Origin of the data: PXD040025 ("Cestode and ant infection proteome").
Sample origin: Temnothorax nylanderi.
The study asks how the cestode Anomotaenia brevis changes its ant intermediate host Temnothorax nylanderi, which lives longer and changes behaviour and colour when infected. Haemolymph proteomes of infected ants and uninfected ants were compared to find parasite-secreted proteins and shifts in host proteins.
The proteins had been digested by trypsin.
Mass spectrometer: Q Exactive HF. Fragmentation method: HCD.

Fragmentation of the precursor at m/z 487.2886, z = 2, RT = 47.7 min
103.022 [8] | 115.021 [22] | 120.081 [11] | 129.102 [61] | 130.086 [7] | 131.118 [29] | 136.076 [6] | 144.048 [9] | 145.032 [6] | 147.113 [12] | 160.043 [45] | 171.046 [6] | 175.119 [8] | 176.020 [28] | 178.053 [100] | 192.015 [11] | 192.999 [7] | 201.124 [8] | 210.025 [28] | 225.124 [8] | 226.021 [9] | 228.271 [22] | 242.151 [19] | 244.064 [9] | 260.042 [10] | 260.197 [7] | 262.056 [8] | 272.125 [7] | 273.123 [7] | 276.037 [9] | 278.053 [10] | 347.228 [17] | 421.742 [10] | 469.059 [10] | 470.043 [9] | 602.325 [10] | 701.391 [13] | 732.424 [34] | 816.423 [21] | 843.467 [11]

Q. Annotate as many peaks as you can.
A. 147.113 -> y1 +K, 260.197 -> y2 +I, 347.228 -> y3 +S, 732.424 -> y7, 242.151 -> b2 +LQ, 129.102 -> y1-H2O, 130.086 -> y1-NH3, 421.742 -> y8-H2O^2+, 225.124 -> b2-NH3

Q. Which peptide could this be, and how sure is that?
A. LQANSISIK [99%]